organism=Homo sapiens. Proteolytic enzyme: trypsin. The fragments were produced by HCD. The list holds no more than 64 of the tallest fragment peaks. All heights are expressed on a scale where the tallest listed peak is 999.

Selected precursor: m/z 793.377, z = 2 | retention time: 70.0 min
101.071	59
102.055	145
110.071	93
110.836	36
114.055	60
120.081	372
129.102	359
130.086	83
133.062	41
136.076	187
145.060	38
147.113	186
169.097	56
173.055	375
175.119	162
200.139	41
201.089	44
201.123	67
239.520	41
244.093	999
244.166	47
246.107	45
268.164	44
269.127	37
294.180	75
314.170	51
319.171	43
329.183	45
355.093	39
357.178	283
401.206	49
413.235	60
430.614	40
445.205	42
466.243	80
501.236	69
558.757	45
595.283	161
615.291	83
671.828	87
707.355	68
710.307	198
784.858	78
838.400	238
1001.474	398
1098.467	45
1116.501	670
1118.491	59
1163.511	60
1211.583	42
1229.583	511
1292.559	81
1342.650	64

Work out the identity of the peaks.
175.119 [y1 +R] | 319.171 [y3 +SG] | 466.243 [y4 +F] | 595.283 [y5 +E] | 710.307 [y6 +D] | 838.400 [y7 +K] | 1001.474 [y8 +Y] | 501.236 [y8++] | 1116.501 [y9 +D] | 558.757 [y9++] | 1229.583 [y10 +L] | 615.291 [y10++] | 1342.650 [y11 +L] | 671.828 [y11++] | 707.355 [y12++ +A] | 173.055 [b1 +[+43.0058]-E] | 244.093 [b2 +A] | 357.178 [b3 +L] | 1098.467 [y9-H2O] | 1211.583 [y10-H2O] | 145.060 [a1] | 329.183 [a3] | 784.858 [precursor-NH3++] | 102.055 [imm E] | 120.081 [imm F] | 136.076 [imm Y]

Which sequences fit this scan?
[+43.0058]-EALLDYKDEFSGR [secure, 99%]

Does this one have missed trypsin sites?
1, namely after K7.

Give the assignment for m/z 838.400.
The m/z 838.400 peak is y7, meaning the last 7 residues (KDEFSGR), charge 1+.